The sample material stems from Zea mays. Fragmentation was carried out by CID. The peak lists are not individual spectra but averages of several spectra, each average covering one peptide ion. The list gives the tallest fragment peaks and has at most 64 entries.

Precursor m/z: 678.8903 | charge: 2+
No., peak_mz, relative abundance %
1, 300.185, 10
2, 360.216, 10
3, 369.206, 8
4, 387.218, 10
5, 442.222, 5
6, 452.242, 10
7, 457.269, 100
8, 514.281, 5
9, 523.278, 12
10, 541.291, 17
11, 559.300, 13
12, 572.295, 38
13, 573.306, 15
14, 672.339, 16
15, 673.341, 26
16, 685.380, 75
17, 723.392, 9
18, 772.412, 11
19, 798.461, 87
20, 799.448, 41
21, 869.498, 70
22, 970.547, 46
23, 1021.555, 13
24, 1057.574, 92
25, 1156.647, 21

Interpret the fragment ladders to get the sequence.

The uncharged mass of the precursor at m/z 678.8903 (2+) is 1355.766 Da.

y ions read from the C-terminal end; the starting point is water plus a proton (19.018):
y ion 360.216: +341.198 = a gap, left open
y ion 457.269: +97.053 = P
y ion 572.295: +115.026 = D
y ion 685.380: +113.085 = L/I
y ion 798.461: +113.081 = L/I
y ion 869.498: +71.037 = A
y ion 970.547: +101.049 = T
y ion 1057.574: +87.027 = S
y ion 1156.647: +99.073 = V
Subtracting the last y ion from MH+: 200.13 = a gap that may be L/I + S, or T + V (this step gives no order)

The b ladder begins at 1.007 (a proton) and is read from the N-terminus:
b ion 300.185: +299.178 = a gap that may be L/I + W (this step gives no order)
b ion 387.218: +87.033 = S
b ion 559.300: +172.082 = a gap that may be A + T (this step gives no order)

Putting the steps together: <200.13>VSTALLDP<341.198>. This is not a full sequence. Any L could be I.

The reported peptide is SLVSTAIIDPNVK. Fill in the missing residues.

200.13 = SL (calculated 200.116)
341.198 = NVK (calculated 341.206)
Its calculated mass is 1355.766 Da, and the precursor gives 1355.766.

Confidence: 0.99
Interpreted peaks: [(360.22, "y3"), (457.27, "y4"), (572.30, "y5"), (685.38, "y6"), (798.46, "y7"), (869.50, "y8"), (970.55, "y9"), (1057.57, "y10"), (1156.65, "y11"), (300.19, "b3"), (387.22, "b4"), (559.30, "b6"), (369.21, "b4-H2O"), (541.29, "b6-H2O"), (573.31, "y5 iso1")]